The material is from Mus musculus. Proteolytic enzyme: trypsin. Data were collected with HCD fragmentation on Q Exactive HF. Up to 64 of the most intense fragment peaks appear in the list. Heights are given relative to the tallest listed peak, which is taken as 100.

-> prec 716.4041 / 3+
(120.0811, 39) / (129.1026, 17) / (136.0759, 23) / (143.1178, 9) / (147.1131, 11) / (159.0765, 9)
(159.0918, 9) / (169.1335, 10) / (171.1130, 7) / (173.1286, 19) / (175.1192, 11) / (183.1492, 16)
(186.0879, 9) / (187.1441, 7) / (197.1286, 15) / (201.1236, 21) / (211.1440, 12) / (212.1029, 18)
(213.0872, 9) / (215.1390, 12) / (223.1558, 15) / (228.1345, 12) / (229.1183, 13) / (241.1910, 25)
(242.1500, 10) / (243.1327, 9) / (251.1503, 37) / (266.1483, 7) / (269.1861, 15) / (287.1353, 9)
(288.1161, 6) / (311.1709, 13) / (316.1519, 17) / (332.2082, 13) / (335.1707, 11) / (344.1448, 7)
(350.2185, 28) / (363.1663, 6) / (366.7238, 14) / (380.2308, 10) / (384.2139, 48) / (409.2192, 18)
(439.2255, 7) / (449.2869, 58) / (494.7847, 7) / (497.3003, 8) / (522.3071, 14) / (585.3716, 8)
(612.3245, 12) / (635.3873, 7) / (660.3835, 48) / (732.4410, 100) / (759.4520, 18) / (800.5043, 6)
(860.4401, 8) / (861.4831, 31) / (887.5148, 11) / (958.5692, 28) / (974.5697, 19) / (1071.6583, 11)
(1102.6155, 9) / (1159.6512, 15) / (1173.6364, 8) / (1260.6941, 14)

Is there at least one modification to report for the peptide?
None.

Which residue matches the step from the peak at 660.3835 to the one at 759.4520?
A difference of 99.0685 is observed; it matches valine (V), residue mass 99.0684.

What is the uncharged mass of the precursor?
Neutral mass: 2146.190 Da; formula: (m/z − 1.00728) × 3.

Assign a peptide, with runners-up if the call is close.
HLVVPNVQTGQLEPLLSRF (almost certain)

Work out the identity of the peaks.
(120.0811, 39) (Imm-F) / (129.1026, 17) (n/a) / (136.0759, 23) (n/a) / (143.1178, 9) (n/a) / (147.1131, 11) (n/a) / (159.0765, 9) (int TG)
(159.0918, 9) (n/a) / (169.1335, 10) (int VP-CO) / (171.1130, 7) (n/a) / (173.1286, 19) (int LS-CO) / (175.1192, 11) (n/a) / (183.1492, 16) (int PL-CO)
(186.0879, 9) (int GQ) / (187.1441, 7) (n/a) / (197.1286, 15) (int VP) / (201.1236, 21) (int LS) / (211.1440, 12) (int PL) / (212.1029, 18) (int PN)
(213.0872, 9) (n/a) / (215.1390, 12) (int LE-CO) / (223.1558, 15) (a2) / (228.1345, 12) (int VQ) / (229.1183, 13) (n/a) / (241.1910, 25) (n/a)
(242.1500, 10) (int QL) / (243.1327, 9) (int LE) / (251.1503, 37) (b2) / (266.1483, 7) (n/a) / (269.1861, 15) (n/a) / (287.1353, 9) (int QTG)
(288.1161, 6) (n/a) / (311.1709, 13) (int VPN) / (316.1519, 17) (n/a) / (332.2082, 13) (b3-H2O) / (335.1707, 11) (n/a) / (344.1448, 7) (n/a)
(350.2185, 28) (b3) / (363.1663, 6) (n/a) / (366.7238, 14) (y6(2+)) / (380.2308, 10) (b7(2+)) / (384.2139, 48) (n/a) / (409.2192, 18) (y3)
(439.2255, 7) (n/a) / (449.2869, 58) (b4) / (494.7847, 7) (b9(2+)) / (497.3003, 8) (n/a) / (522.3071, 14) (y4) / (585.3716, 8) (n/a)
(612.3245, 12) (n/a) / (635.3873, 7) (y5) / (660.3835, 48) (b6) / (732.4410, 100) (y6) / (759.4520, 18) (b7) / (800.5043, 6) (n/a)
(860.4401, 8) (n/a) / (861.4831, 31) (y7) / (887.5148, 11) (b8) / (958.5692, 28) (n/a) / (974.5697, 19) (y8) / (1071.6583, 11) (n/a)
(1102.6155, 9) (y9) / (1159.6512, 15) (y10) / (1173.6364, 8) (b11) / (1260.6941, 14) (y11)